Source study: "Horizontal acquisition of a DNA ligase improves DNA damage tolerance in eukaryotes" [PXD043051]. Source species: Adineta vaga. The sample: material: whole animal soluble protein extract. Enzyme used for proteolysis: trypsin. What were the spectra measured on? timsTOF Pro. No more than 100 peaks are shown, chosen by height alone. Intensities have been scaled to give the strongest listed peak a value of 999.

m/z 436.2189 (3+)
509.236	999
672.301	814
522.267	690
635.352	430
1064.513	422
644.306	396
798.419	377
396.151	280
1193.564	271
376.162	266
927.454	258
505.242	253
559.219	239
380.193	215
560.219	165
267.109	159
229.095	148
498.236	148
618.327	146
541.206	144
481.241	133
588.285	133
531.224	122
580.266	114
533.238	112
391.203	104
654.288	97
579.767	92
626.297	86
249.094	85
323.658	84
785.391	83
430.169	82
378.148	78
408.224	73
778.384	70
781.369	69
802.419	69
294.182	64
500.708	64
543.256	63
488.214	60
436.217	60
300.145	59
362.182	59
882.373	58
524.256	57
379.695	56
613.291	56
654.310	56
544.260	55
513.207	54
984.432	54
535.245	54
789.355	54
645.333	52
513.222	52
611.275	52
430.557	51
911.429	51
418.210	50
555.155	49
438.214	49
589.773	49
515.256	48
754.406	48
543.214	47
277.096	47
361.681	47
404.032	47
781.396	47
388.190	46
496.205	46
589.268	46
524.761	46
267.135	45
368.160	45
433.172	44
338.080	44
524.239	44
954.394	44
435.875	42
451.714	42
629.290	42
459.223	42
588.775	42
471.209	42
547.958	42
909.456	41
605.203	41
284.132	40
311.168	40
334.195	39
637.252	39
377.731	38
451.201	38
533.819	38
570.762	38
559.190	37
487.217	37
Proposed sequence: LEHEYINNFK [0.99]
Modified residues: none
Calculated monoisotopic mass: 1305.6354 Da
Bonds covered: 8 of 9
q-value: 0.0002
Order taken from the database: F9-K10
What each peak is: b4 at 509.236 | b5 at 672.301 | y4 at 522.267 | y5 at 635.352 | y8 at 1064.513 | a5 at 644.306 | y6 at 798.419 | EHE internal at 396.151 | y9 at 1193.564 | NNF internal at 376.162 | y7 at 927.454 | y4-NH3 at 505.242 | EHEY internal at 559.219 | b3 at 380.193 | EHEY internal isotope at 560.219 | EH internal at 267.109 | NN internal at 229.095 | b8-H2O 2+ at 498.236 | y5-NH3 at 618.327 | a4 at 481.241 | y9-H2O 2+ at 588.285 | y3-NH3 at 391.203 | b5-H2O at 654.288 | b6 at 785.391 | HEY internal at 430.169 | y3 at 408.224 | y2 at 294.182 | HEYI internal at 543.256 | parent 3+ at 436.217 | b3-H2O at 362.182 | y8-NH3 2+ at 524.256 | y6-NH3 at 781.396 | y8-NH3 2+ isotope at 524.761 | y9-NH3 2+ at 588.775 | y7-H2O at 909.456